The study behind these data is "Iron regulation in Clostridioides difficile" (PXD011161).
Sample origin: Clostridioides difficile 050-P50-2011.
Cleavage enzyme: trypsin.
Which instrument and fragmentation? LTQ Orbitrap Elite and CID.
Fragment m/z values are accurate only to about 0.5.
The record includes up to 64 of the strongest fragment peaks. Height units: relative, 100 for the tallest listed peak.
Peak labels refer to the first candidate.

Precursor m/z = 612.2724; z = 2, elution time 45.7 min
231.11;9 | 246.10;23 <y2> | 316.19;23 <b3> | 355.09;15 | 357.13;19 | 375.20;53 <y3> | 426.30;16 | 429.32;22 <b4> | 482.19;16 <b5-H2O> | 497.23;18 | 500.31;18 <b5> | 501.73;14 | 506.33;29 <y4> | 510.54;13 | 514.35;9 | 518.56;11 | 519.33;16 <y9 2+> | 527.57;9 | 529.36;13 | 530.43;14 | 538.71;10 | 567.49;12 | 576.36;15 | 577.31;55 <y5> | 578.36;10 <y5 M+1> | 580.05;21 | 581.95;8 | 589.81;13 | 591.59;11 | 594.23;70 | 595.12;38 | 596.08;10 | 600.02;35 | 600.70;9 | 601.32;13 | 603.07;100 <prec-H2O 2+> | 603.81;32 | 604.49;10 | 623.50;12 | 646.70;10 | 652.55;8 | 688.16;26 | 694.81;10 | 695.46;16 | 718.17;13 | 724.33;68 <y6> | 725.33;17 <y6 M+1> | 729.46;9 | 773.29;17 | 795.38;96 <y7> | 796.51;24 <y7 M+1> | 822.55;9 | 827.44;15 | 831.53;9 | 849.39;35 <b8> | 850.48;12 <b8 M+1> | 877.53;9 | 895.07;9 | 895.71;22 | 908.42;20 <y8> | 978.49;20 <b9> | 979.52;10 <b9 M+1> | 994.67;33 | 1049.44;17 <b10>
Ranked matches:
- ADELAM(ox)AMEAR, 99%
Precursor mass error: -1.6 ppm | Share of listed intensity explained: 50% | Cleavages seen: 9 of 10 | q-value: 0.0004 | Residues the ladder does not order: A1-D2